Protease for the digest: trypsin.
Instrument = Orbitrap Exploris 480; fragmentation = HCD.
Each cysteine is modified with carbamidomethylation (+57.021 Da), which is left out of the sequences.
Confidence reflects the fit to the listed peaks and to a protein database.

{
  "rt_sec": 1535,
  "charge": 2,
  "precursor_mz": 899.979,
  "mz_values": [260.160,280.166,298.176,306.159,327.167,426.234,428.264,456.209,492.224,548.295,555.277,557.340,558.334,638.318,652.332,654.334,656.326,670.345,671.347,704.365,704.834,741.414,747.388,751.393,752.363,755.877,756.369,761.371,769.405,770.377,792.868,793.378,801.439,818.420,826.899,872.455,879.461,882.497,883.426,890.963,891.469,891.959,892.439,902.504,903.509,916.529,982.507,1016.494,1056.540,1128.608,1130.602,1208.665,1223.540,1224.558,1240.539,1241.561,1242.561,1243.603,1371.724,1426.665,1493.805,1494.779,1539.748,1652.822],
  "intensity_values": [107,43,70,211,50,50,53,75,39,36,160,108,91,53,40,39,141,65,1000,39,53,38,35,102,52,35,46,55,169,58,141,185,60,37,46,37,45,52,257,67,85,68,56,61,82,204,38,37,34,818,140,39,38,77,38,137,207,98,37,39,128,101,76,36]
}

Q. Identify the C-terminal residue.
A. R (arginine).

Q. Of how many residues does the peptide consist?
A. 16 residues long.

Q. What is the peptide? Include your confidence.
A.
- SALRQDPDVILVGEMR (prob. 99%)

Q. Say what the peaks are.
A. y2 = 306.159, b4 = 428.264, y4 = 492.224, b10++ = 548.295, b6 = 671.347, b8 = 883.426, parent-NH3++ = 891.469, y8 = 916.529, y10 = 1128.608, b11 = 1208.665, b14 = 1493.805

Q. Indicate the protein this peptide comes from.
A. Twitching mobility protein (pilT, Q1DAU3), residues 215 to 230.